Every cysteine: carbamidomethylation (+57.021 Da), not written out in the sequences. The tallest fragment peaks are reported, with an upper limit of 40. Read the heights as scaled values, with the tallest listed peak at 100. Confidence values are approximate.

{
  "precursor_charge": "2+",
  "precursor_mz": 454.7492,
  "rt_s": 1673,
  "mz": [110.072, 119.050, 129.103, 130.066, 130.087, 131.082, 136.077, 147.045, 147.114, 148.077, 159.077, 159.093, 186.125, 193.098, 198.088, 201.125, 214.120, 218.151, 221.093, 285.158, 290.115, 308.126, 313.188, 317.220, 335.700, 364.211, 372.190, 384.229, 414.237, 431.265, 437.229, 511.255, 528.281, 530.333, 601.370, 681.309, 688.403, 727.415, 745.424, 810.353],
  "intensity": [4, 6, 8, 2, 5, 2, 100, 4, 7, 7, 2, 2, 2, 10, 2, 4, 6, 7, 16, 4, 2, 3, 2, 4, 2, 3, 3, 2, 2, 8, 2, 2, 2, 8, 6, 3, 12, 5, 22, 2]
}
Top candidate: YGSAVNVAK
Reliability: 0.99
Modifications: none | Monoisotopic mass: 907.4763 Da | Precursor mass error: +8.3 ppm | Matched intensity: 87% | Observed mass: 907.484 Da | Residues the ladder does not order: none
Fragment matches: y1 147.11; y2 218.15; y3 317.22; y4 431.27; y5 530.33; y6 601.37; y7 688.40; y8 745.42; b2 221.09; b3 308.13; y1-H2O 129.10; y1-NH3 130.09; y2-NH3 201.13; y4-NH3 414.24; y7-H2O²⁺ 335.70; y8-H2O 727.42; y8-H2O²⁺ 364.21; b3-H2O 290.12; a2 193.10; SA-CO internal 131.08; SA internal 159.08; VN-CO internal 186.13; VN internal 214.12; AVN internal 285.16; VNV internal 313.19; SAVN internal 372.19; AVNV internal 384.23; Imm-Y 136.08

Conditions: The specimen is from Homo sapiens. Which fragmentation method? HCD.